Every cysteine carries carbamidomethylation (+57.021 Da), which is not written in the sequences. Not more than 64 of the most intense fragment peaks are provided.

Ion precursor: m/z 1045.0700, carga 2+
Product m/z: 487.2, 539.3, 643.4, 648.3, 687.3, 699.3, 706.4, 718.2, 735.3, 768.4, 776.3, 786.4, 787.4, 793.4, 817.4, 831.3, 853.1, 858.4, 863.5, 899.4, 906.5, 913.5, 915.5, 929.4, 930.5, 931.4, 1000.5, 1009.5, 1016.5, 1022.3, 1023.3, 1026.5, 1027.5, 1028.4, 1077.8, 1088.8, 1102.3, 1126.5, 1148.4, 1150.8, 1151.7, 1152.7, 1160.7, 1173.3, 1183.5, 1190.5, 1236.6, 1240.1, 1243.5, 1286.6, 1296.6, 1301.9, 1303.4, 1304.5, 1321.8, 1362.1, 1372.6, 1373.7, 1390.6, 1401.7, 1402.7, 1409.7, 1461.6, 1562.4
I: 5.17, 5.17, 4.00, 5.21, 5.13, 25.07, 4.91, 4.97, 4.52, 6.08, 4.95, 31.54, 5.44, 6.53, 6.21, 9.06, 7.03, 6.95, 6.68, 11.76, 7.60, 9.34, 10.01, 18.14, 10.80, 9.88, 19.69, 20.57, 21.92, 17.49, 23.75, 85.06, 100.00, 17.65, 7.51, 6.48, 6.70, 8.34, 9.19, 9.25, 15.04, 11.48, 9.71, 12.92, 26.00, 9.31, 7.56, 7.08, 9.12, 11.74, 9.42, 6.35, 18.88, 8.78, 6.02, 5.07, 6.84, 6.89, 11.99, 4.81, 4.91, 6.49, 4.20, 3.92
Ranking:
1. QQFYLLLGNLLSPDNVVR (0.99)
Intensity explained: 25%
Neutral mass: 2088.125 Da
Order taken from the database: Q1-L5, N9-L10, P13-D14, N15-R18
Peaks accounted for:
- 487.2: y(4)
- 699.3: y(6)
- 786.4: y(7)
- 899.4: y(8)
- 1126.5: y(10)
- 1183.5: y(11)
- 1296.6: y(12)
- 1409.7: y(13)
- 793.4: b(6)
- 906.5: b(7)
- 1190.5: b(10)
- 1390.6: b(12)
- 768.4: y(7)-H2O
- 776.3: b(6)-NH3
- 1286.6: b(11)-NH3
- 1372.6: b(12)-H2O
- 1373.7: b(12)-NH3
- 787.4: y(7)+i

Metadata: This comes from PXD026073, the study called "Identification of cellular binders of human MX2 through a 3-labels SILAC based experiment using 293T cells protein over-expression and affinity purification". Species of origin: Homo sapiens. Recorded for this sample: strain: 293T; material: cell lysate; extract: streptavidin affinity purification. The proteins underwent trypsin digestion. Instrument | LTQ Orbitrap Velos. The fragment scans are low resolution (about ±0.5 m/z).